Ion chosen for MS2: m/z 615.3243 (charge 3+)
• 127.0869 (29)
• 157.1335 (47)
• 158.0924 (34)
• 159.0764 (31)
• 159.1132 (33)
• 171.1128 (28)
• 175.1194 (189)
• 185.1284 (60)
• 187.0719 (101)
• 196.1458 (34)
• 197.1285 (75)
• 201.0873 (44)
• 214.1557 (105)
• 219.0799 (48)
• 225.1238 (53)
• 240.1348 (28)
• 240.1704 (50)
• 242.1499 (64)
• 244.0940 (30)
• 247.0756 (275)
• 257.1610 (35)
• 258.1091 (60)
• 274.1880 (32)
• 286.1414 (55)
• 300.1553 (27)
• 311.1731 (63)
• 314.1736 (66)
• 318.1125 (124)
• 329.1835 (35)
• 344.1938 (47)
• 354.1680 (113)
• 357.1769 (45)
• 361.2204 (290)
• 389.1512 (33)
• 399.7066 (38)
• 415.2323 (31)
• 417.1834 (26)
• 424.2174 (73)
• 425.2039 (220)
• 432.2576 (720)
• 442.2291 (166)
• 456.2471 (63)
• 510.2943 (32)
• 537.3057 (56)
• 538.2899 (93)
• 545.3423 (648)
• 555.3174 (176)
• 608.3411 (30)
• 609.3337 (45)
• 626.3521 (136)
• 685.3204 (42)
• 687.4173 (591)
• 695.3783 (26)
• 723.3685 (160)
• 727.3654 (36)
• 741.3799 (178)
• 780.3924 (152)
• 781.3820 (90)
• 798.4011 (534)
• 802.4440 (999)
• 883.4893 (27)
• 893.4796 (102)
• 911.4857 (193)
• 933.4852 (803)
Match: QIEALADGIMDAALASVR, near certain, 99%
Chemical formula: C78H134N22O27S; Calculated monoisotopic mass: 1842.9509 Da; Error: +0.1 ppm; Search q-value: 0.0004; Species: Enterobacter cloacae; Measured neutral mass: 1842.951 Da; Residues whose order the peaks leave open: Q1-I2, E3-A4
Ions assigned:
• 127.0869 (29) = ?
• 157.1335 (47) = internal-AL-CO
• 158.0924 (34) = y1-NH3
• 159.0764 (31) = internal-AS
• 159.1132 (33) = ?
• 171.1128 (28) = internal-GI
• 175.1194 (189) = y1
• 185.1284 (60) = internal-AL
• 187.0719 (101) = internal-AD
• 196.1458 (34) = ?
• 197.1285 (75) = ?
• 201.0873 (44) = internal-EA
• 214.1557 (105) = a2
• 219.0799 (48) = internal-MD-CO
• 225.1238 (53) = b2-NH3
• 240.1348 (28) = ?
• 240.1704 (50) = ?
• 242.1499 (64) = b2
• 244.0940 (30) = internal-ADG
• 247.0756 (275) = internal-MD
• 257.1610 (35) = y2-NH3
• 258.1091 (60) = internal-DAA
• 274.1880 (32) = y2
• 286.1414 (55) = internal-DGI
• 300.1553 (27) = internal-LAD
• 311.1731 (63) = ?
• 314.1736 (66) = internal-IEA
• 318.1125 (124) = internal-MDA
• 329.1835 (35) = ?
• 344.1938 (47) = y3-NH3
• 354.1680 (113) = b3-NH3
• 357.1769 (45) = internal-LADG
• 361.2204 (290) = y3
• 389.1512 (33) = internal-MDAA
• 399.7066 (38) = ?
• 415.2323 (31) = y4-NH3
• 417.1834 (26) = internal-DGIM
• 424.2174 (73) = b4-H2O
• 425.2039 (220) = b4-NH3
• 432.2576 (720) = y4
• 442.2291 (166) = b4
• 456.2471 (63) = ?
• 510.2943 (32) = ?
• 537.3057 (56) = b5-H2O
• 538.2899 (93) = b5-NH3
• 545.3423 (648) = y5
• 555.3174 (176) = b5
• 608.3411 (30) = b6-H2O
• 609.3337 (45) = ?
• 626.3521 (136) = b6
• 685.3204 (42) = ?
• 687.4173 (591) = y7
• 695.3783 (26) = ?
• 723.3685 (160) = b7-H2O
• 727.3654 (36) = ?
• 741.3799 (178) = b7
• 780.3924 (152) = b8-H2O
• 781.3820 (90) = b8-NH3
• 798.4011 (534) = b8
• 802.4440 (999) = y8
• 883.4893 (27) = a9
• 893.4796 (102) = b9-H2O
• 911.4857 (193) = b9
• 933.4852 (803) = y9

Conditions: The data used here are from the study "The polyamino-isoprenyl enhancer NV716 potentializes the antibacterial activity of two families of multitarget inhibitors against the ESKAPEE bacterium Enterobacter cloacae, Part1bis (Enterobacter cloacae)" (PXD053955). The sample originates from Enterobacter cloacae. The sample: strain: ATCC 23355; material: cell lysate; extract: streptavidin enrichment of click-labelled proteins. Proteins were cut into peptides with trypsin. Analysis was carried out on Q Exactive Plus. Note that fragments of known charge are reported as if singly charged.